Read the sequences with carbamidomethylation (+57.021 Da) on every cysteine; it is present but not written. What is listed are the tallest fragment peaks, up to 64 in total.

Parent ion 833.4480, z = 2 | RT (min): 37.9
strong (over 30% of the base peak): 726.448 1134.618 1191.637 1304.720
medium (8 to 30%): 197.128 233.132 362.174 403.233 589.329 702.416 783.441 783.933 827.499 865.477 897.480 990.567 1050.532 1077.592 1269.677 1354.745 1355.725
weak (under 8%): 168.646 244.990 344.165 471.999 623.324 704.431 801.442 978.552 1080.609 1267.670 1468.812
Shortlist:
1. LTM(ox)LGGSYTPLLVER, probability 0.99
Modifications: oxidation on M3; Cleavages seen: 8 of 14; Protein match: Uncharacterized protein (FEAC_13820, A0A0D8FUC7); Protein positions: 63-77; Protein's organism: Ferrimicrobium acidiphilum; Observed mass: 1664.881 Da
Peak identities: 403.23 is y_3, 726.45 is y_6, 827.50 is y_7, 990.57 is y_8, 1077.59 is y_9, 1134.62 is y_10, 1191.64 is y_11, 1304.72 is y_12, 362.17 is b_3, 197.13 is b_2-H2O, 344.17 is b_3-H2O

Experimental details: organism=Ferrimicrobium acidiphilum DSM 19497. Digestion enzyme: trypsin. Instrument: Orbitrap Fusion (fragmentation by HCD).